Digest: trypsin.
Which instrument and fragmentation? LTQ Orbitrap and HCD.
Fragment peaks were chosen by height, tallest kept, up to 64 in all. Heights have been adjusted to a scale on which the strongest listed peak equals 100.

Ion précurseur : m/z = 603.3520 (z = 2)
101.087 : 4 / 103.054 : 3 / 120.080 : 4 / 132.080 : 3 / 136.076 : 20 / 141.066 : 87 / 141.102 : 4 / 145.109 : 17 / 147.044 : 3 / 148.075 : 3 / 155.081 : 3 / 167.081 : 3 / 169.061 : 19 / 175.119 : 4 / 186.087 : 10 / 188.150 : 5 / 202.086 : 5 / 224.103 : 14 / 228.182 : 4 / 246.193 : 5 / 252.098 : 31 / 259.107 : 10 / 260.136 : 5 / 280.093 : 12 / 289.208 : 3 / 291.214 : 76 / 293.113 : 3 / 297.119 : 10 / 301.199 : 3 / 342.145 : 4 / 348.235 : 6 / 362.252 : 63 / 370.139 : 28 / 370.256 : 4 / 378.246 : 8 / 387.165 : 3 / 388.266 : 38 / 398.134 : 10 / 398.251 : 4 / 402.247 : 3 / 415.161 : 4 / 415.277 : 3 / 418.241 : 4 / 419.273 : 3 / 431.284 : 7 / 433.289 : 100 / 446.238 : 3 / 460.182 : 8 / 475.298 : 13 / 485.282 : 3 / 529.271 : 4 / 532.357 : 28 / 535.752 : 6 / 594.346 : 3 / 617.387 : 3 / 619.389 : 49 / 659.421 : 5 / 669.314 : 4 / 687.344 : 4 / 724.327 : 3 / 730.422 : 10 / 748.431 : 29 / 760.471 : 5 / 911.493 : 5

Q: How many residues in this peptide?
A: 9 amino acid residues.

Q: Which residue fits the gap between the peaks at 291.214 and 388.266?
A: Gap: 97.052 | Match: proline (P) | Residue mass: 97.053

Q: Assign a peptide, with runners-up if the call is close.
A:
  [iTRAQ4plex]-DSVTGTLPK[iTRAQ4plex], 99%

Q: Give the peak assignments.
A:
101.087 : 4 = n/a / 103.054 : 3 = n/a / 120.080 : 4 = n/a / 132.080 : 3 = n/a / 136.076 : 20 = n/a / 141.066 : 87 = n/a / 141.102 : 4 = n/a / 145.109 : 17 = cleaved tag / 147.044 : 3 = n/a / 148.075 : 3 = n/a / 155.081 : 3 = n/a / 167.081 : 3 = n/a / 169.061 : 19 = n/a / 175.119 : 4 = n/a / 186.087 : 10 = n/a / 188.150 : 5 = n/a / 202.086 : 5 = n/a / 224.103 : 14 = n/a / 228.182 : 4 = n/a / 246.193 : 5 = n/a / 252.098 : 31 = n/a / 259.107 : 10 = n/a / 260.136 : 5 = b1 / 280.093 : 12 = n/a / 289.208 : 3 = n/a / 291.214 : 76 = y1 / 293.113 : 3 = n/a / 297.119 : 10 = n/a / 301.199 : 3 = n/a / 342.145 : 4 = n/a / 348.235 : 6 = n/a / 362.252 : 63 = n/a / 370.139 : 28 = n/a / 370.256 : 4 = y2-H2O / 378.246 : 8 = n/a / 387.165 : 3 = n/a / 388.266 : 38 = y2 / 398.134 : 10 = n/a / 398.251 : 4 = n/a / 402.247 : 3 = n/a / 415.161 : 4 = n/a / 415.277 : 3 = n/a / 418.241 : 4 = a3 / 419.273 : 3 = n/a / 431.284 : 7 = n/a / 433.289 : 100 = n/a / 446.238 : 3 = b3 / 460.182 : 8 = n/a / 475.298 : 13 = n/a / 485.282 : 3 = n/a / 529.271 : 4 = b4-H2O / 532.357 : 28 = n/a / 535.752 : 6 = n/a / 594.346 : 3 = p-H2O^2 / 617.387 : 3 = n/a / 619.389 : 49 = n/a / 659.421 : 5 = y5 / 669.314 : 4 = n/a / 687.344 : 4 = b6-H2O / 724.327 : 3 = n/a / 730.422 : 10 = n/a / 748.431 : 29 = n/a / 760.471 : 5 = y6 / 911.493 : 5 = n/a